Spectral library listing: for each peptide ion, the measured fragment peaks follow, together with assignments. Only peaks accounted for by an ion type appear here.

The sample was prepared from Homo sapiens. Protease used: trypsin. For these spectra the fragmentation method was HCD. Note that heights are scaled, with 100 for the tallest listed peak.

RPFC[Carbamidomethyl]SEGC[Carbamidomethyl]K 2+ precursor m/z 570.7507
129.103	100	y1-H2O
130.086	41	y1-NH3
133.043	27	immonium C(cam)
147.113	76	y1
307.144	37	y2
364.166	50	y3
561.260	19	b4
561.745	49	p-H2O^2
648.296	13	b5
777.334	64	b6
817.335	13	b7-NH3
834.358	74	b7
966.389	24	y8-H2O
994.385	39	b8
Assignment confidence: very high, 99%

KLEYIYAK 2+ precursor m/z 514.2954
102.055	9	immonium E
129.103	100	y1-H2O
130.087	13	y1-NH3
136.076	17	immonium Y
147.113	19	y1
218.150	12	y2
381.215	14	y3
505.784	9	p-NH3^2
786.403	23	y6
899.487	19	y7
Assignment confidence: very high, 99%